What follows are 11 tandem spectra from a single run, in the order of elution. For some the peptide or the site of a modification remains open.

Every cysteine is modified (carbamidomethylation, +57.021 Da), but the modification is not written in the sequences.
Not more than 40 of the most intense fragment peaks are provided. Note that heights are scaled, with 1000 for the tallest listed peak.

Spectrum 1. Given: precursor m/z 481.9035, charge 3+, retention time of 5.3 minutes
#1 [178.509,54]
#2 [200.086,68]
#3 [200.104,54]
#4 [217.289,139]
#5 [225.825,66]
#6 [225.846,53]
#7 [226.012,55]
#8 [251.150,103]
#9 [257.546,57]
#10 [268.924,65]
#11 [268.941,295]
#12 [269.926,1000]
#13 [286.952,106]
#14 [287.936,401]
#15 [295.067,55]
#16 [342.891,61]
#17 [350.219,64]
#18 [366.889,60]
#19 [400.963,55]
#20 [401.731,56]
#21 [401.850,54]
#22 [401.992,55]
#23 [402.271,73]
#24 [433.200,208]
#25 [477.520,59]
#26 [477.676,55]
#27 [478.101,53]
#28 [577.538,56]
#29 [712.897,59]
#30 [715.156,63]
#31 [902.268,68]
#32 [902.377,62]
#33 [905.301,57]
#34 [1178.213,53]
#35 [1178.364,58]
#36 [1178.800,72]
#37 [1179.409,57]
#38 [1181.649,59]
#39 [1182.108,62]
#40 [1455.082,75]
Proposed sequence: not identified
Precursor neutral mass: 1442.689 Da

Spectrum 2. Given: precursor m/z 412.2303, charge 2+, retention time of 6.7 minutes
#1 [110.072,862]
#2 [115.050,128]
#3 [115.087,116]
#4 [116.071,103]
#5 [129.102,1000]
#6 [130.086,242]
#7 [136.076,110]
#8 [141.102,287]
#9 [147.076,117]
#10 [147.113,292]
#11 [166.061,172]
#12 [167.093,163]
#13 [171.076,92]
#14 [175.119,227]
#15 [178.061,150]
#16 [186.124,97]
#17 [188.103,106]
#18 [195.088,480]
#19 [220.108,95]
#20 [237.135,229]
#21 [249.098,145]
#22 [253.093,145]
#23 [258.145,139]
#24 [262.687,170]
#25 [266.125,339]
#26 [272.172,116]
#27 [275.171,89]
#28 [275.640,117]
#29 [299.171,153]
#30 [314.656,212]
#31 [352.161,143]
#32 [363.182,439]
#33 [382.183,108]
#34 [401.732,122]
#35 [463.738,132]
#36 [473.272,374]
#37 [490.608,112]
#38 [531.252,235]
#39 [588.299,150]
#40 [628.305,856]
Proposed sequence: unidentified
Precursor neutral mass: 822.446 Da

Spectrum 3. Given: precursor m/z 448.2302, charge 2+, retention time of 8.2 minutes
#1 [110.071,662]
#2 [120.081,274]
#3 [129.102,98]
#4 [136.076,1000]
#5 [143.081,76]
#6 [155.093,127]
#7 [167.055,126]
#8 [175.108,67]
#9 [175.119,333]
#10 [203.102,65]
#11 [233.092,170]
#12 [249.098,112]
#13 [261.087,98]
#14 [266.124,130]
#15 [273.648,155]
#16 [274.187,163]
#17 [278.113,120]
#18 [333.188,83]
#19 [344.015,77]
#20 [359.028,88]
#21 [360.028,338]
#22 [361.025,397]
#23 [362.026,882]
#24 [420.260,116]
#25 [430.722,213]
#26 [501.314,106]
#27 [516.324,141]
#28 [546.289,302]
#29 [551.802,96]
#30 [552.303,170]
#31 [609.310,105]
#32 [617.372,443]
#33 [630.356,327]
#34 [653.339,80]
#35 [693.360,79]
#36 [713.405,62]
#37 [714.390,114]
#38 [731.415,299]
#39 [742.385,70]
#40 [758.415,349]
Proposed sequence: TTFPHHR
Estimated confidence: long shot, 30%
Other possibilities: none of these [likely, 70%]
Precursor neutral mass: 894.446 Da
Assignments:
ion	m/z
immonium H	110.07
y1	175.12
y4	546.29
immonium F	120.08
y4²⁺	273.65
y5	693.36
a2	175.11
b2	203.10

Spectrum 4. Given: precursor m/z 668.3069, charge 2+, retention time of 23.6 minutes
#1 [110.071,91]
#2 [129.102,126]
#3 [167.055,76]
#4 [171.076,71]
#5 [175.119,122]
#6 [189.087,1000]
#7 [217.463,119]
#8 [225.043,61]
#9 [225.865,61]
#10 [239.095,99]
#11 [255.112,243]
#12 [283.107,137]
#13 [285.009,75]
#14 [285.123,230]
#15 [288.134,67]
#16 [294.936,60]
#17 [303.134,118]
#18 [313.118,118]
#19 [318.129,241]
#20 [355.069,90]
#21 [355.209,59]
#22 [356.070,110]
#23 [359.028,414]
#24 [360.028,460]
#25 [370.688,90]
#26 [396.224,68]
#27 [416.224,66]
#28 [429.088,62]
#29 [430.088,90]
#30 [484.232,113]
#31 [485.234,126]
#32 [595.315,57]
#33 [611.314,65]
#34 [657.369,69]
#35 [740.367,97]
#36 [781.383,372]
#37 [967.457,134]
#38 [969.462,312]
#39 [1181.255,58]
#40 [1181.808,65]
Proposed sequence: not identified
Precursor neutral mass: 1334.599 Da

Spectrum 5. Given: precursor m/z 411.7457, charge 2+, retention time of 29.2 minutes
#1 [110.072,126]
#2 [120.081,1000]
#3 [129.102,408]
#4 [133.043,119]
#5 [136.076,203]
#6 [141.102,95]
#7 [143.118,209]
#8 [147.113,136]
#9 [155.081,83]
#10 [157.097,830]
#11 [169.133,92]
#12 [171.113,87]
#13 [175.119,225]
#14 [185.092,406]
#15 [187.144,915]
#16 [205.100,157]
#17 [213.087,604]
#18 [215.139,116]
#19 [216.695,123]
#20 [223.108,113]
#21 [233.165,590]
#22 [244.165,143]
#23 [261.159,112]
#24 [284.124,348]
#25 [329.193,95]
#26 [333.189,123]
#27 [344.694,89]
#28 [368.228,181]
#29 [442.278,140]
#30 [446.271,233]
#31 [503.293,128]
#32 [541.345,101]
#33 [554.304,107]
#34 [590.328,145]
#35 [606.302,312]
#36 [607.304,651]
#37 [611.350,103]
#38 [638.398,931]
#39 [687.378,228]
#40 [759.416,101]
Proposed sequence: SPPVLGPR
Estimated confidence: very likely, 95%
Precursor neutral mass: 821.477 Da; Stretches of unproven order: G6-P7
Assignments:
ion	m/z
y6	638.40
a2	157.10
b2	185.09
y1	175.12
y7²⁺	368.23
y4	442.28
y5	541.35
y3	329.19

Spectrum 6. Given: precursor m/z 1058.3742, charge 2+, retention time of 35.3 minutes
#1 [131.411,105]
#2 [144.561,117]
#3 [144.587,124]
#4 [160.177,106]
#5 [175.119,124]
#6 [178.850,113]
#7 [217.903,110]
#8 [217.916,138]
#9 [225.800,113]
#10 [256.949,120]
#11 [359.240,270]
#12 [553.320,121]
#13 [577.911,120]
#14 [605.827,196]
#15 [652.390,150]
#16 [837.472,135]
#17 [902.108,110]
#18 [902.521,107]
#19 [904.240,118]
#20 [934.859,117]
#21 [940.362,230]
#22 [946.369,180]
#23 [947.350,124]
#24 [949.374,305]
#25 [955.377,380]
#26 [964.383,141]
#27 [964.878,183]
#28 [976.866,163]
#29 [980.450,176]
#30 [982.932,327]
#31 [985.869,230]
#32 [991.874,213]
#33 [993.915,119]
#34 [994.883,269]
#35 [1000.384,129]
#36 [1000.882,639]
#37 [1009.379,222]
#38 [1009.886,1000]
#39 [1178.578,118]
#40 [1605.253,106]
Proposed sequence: not identified
Precursor neutral mass: 2114.734 Da

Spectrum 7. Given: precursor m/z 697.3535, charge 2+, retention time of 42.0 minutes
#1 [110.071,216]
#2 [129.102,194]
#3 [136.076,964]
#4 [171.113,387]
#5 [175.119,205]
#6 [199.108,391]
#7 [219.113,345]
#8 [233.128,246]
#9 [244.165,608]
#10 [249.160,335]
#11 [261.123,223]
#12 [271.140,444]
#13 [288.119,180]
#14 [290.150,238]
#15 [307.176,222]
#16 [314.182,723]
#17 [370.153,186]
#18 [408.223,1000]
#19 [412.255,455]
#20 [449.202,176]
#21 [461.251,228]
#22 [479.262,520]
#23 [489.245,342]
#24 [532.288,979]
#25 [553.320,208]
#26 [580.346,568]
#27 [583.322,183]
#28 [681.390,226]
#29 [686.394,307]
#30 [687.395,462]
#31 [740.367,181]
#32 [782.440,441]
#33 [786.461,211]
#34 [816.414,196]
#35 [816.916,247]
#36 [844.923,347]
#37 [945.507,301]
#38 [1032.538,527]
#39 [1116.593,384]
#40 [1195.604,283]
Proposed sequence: not identified
Precursor neutral mass: 1392.692 Da

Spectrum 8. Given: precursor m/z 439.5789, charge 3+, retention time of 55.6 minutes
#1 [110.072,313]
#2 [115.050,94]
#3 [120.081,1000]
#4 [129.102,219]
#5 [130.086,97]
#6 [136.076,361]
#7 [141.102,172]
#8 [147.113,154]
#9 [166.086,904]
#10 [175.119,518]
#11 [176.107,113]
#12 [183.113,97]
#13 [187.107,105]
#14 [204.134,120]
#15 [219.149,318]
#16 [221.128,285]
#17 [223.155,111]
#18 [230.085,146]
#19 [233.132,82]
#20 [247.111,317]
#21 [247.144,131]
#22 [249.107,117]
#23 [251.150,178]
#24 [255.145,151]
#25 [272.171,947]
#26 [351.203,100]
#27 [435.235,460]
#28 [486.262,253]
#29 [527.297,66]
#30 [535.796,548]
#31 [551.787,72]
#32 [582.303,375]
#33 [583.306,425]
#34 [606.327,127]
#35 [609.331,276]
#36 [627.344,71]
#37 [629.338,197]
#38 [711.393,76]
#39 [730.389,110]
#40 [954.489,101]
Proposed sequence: VFVGWNRPSVR
Estimated confidence: very likely, 90%
Precursor neutral mass: 1315.715 Da; Stretches of unproven order: G4-V10
Assignments:
ion	m/z
immonium F	120.08
y9²⁺	535.80
y1	175.12
a2	219.15
y4-NH3²⁺	221.13
y10²⁺	609.33
y8²⁺	486.26
b2	247.14
y8-NH3	954.49
y6-NH3	711.39

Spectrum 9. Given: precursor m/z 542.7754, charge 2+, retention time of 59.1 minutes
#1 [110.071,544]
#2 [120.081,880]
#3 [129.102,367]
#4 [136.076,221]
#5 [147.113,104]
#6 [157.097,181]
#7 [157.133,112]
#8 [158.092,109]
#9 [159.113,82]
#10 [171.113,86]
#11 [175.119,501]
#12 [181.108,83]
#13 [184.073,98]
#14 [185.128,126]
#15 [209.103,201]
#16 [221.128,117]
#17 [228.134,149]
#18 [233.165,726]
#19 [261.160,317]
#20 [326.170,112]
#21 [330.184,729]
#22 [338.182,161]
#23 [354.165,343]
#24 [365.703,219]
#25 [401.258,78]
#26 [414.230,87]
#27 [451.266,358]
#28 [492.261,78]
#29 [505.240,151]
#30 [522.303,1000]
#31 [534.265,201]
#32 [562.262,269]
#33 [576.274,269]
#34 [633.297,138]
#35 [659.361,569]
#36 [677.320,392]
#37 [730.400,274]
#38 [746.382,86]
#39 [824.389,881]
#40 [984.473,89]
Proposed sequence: FLFTASQDR
Estimated confidence: very likely, 95%
Precursor neutral mass: 1083.536 Da; Stretches of unproven order: F1-L2, S6-D8
Assignments:
ion	m/z
y7	824.39
immonium F	120.08
a2	233.17
y1	175.12
y6	677.32
b2	261.16
y5	576.27
prec-NH3²⁺	534.27
y4	505.24
y1-NH3	158.09

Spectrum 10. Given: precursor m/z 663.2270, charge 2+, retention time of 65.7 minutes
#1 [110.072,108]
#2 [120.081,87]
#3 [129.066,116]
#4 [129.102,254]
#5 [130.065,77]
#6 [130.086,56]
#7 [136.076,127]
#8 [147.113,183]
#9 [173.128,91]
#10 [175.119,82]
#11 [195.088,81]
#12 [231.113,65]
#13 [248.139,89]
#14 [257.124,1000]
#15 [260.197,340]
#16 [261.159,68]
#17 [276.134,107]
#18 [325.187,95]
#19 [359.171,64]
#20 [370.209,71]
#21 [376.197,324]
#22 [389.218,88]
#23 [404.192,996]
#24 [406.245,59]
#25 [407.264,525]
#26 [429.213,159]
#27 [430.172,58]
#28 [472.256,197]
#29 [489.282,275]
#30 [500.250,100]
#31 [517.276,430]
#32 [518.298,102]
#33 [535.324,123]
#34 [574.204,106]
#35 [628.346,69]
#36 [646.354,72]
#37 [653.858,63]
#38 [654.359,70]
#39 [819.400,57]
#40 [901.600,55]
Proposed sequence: unknown
Precursor neutral mass: 1324.439 Da

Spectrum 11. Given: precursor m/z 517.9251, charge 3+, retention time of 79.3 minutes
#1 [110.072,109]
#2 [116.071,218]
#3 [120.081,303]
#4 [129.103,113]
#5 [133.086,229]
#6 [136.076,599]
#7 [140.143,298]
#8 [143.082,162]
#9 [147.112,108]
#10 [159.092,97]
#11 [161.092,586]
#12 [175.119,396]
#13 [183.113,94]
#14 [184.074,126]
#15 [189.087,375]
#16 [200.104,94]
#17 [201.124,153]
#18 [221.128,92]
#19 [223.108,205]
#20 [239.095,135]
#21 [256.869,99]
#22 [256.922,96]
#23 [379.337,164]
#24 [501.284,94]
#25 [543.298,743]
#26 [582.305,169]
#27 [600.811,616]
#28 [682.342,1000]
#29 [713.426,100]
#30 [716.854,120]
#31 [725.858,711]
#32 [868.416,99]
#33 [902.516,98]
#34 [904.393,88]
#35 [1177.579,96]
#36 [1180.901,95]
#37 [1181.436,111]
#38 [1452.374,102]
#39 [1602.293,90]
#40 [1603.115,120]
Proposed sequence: TSYDTFVRPYFR
Estimated confidence: near certain, 98%
Precursor neutral mass: 1550.753 Da; Stretches of unproven order: T5-R8, P9-F11
Assignments:
ion	m/z
y10²⁺	682.34
y8²⁺	543.30
y11²⁺	725.86
y9²⁺	600.81
immonium Y	136.08
a2	161.09
y1	175.12
b2	189.09
immonium F	120.08
y4	582.31
y11-H2O²⁺	716.85

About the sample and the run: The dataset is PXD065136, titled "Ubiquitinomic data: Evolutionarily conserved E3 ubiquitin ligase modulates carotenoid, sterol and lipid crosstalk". This sample is of Phaffia rhodozyma origin. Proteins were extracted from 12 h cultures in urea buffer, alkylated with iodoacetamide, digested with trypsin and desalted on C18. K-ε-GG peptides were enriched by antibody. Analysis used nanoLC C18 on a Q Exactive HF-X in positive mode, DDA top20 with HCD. Conditions of this sample: strain: CBS 6938; material: cells; time: 12 h culture; extract: K-ε-GG ubiquitin remnant peptide enrichment. The digesting enzyme was trypsin. Instrument: Q Exactive HF-X (fragmentation by HCD).